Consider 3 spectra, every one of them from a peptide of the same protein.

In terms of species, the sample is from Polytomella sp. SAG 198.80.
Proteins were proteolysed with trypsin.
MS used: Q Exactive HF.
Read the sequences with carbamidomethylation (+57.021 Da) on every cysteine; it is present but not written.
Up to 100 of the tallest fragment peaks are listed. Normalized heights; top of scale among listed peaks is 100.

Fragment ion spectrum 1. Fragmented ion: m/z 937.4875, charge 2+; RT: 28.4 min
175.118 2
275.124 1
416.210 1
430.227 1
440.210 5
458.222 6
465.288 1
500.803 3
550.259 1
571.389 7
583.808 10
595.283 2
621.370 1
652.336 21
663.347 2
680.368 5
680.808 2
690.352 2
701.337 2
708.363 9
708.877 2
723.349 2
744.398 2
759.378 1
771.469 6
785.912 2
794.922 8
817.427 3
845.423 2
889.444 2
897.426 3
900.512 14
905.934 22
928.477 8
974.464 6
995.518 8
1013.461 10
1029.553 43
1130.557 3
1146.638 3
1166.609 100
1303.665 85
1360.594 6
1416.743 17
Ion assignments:
m/z 175.12: y1
m/z 275.12: int HH
m/z 430.23: a5
m/z 440.21: b5-H2O
m/z 458.22: b5
m/z 571.39: y5
m/z 583.81: y10++
m/z 652.34: y11++
m/z 680.37: a7
m/z 680.81: b13++
m/z 690.35: b7-H2O
m/z 708.36: b7
m/z 708.88: y12++
m/z 744.40: y13++
m/z 771.47: y7
m/z 785.91: y14-H2O++
m/z 794.92: y14++
m/z 817.43: a8
m/z 845.42: b8
m/z 900.51: y8
m/z 928.48: p-H2O++
m/z 974.46: b9
m/z 1029.55: y9
m/z 1166.61: y10
m/z 1303.67: y11
m/z 1360.59: b13
m/z 1416.74: y12
Top candidate: GLDTAIHHEEAEGLLLR
Conf.: 0.99

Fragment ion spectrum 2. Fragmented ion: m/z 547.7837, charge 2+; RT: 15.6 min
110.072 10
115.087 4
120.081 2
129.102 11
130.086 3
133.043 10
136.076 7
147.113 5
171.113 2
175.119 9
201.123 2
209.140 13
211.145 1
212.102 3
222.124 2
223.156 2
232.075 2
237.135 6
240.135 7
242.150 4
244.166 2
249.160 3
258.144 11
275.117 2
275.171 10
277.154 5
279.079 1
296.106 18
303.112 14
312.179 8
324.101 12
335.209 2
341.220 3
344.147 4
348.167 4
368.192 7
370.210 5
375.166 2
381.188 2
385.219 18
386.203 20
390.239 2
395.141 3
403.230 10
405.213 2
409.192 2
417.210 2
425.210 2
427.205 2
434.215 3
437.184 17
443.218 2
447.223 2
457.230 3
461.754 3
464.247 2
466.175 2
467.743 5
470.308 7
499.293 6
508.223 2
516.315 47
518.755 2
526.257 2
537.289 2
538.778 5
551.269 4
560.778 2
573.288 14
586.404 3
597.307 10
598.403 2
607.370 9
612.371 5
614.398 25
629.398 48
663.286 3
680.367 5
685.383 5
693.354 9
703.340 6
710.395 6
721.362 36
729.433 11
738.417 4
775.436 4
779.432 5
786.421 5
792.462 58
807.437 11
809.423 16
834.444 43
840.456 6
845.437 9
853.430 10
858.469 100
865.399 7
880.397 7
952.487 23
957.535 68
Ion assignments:
m/z 115.09: a2
m/z 129.10: y1-H2O
m/z 130.09: y1-NH3
m/z 133.04: imm C(cam)
m/z 136.08: imm Y
m/z 147.11: y1
m/z 258.14: y2-NH3
m/z 275.12: a3
m/z 275.17: y2
m/z 303.11: b3
m/z 370.21: int LQQ
m/z 385.22: y3-H2O
m/z 386.20: y3-NH3
m/z 390.24: int YIL
m/z 395.14: int ACY
m/z 403.23: y3
m/z 437.18: int CYI
m/z 466.18: b4
m/z 508.22: int ACYI
m/z 516.32: y4
m/z 538.78: p-H2O++
m/z 612.37: y5-NH3
m/z 629.40: y5
m/z 775.44: y6-NH3
m/z 792.46: y6
m/z 952.49: y7
Top candidate: AACYILQQK
Conf.: 0.99

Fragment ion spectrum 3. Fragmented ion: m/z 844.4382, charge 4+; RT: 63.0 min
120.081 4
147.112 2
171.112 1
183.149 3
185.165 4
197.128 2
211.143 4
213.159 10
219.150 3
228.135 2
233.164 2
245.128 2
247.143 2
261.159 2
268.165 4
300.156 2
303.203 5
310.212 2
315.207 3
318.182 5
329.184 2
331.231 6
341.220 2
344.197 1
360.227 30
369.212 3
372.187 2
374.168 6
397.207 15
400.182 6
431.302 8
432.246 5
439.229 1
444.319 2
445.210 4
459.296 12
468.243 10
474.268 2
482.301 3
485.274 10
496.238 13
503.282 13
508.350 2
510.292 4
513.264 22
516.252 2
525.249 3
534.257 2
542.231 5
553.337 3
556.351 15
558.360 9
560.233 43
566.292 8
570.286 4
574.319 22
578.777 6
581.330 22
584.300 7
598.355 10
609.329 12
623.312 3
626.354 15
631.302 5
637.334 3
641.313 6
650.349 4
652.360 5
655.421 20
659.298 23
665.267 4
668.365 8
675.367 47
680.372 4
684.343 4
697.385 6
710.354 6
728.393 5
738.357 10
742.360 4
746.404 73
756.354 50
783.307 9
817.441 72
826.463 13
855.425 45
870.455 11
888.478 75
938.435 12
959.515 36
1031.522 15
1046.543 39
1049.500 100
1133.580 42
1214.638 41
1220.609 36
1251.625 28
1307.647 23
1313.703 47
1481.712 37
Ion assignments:
m/z 120.08: imm F
m/z 147.11: y1
m/z 171.11: int LG
m/z 183.15: int PL-CO
m/z 185.17: a2
m/z 197.13: int VP
m/z 211.14: int PL
m/z 213.16: b2
m/z 219.15: int VF-CO
m/z 245.13: int PF
m/z 247.14: int VF
m/z 268.17: int PLG
m/z 300.16: int LGE
m/z 303.20: y3
m/z 310.21: int VPL
m/z 329.18: y7-H2O++
m/z 344.20: int FVP
m/z 360.23: b3
m/z 397.21: int PLGE
m/z 431.30: a4
m/z 432.25: y4
m/z 445.21: int PFEA
m/z 459.30: b4
m/z 485.27: y5-H2O
m/z 503.28: y5
m/z 510.29: int PLGEL
m/z 556.35: b5
m/z 560.23: int PFEAD
m/z 574.32: y6
m/z 581.33: int PLGELA
m/z 655.42: b6
m/z 675.37: y7
m/z 728.39: y8-H2O
m/z 746.40: y8
m/z 817.44: y9
m/z 888.48: y10
m/z 959.52: y11
m/z 1031.52: y23++
m/z 1046.54: y12
m/z 1133.58: y13
m/z 1214.64: b11
m/z 1220.61: y14
m/z 1307.65: y15
m/z 1313.70: b12
m/z 1481.71: y17
Top candidate: LVFVPVPFEADVPLGELASSSSSSAAAATAAEGVK
Conf.: 0.99

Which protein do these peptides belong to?
PB1 domain-containing protein (PPAR00522_LOCUS13407, A0A7S0V5M7, Polytomella parva).

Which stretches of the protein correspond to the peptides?
AACYILQQK (75-83), LVFVPVPFEADVPLGELASSSSSSAAAATAAEGVK (280-314), GLDTAIHHEEAEGLLLR (350-366).

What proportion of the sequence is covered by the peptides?
61 of the 686 residues, or 9%.